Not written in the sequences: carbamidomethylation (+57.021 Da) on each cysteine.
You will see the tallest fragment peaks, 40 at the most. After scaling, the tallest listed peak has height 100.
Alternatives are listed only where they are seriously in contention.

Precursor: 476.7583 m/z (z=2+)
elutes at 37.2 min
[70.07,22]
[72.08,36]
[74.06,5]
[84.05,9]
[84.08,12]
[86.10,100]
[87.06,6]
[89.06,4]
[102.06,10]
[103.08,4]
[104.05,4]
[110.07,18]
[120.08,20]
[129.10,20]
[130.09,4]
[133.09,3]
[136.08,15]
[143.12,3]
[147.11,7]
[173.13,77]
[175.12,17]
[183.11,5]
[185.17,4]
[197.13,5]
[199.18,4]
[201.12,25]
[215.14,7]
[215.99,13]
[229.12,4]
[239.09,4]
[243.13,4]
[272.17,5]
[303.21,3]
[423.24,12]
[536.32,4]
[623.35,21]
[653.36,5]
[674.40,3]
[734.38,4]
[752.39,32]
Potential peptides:
- SLESIFTR	99%
PTMs: none
Chemical formula: C42H69N11O14
Error: -0.5 ppm
Intensity explained: 63%
Bonds covered: 5 of 7
Ions assigned:
y1 175.12
y3 423.24
y4 536.32
y5 623.35
y6 752.39
b2 201.12
y6-18 734.38
b2-18 183.11
a2 173.13
LE-28 internal 215.14
LE internal 243.13
Imm-T 74.06
Imm-E-18 84.05
Imm-L/I 86.10
Imm-E 102.06
Imm-F 120.08

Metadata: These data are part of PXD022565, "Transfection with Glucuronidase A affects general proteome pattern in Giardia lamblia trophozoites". The sample material stems from Giardia duodenalis assemblage B. Protein digestion was performed with trypsin. Recorded with HCD fragmentation (instrument: Q Exactive HF).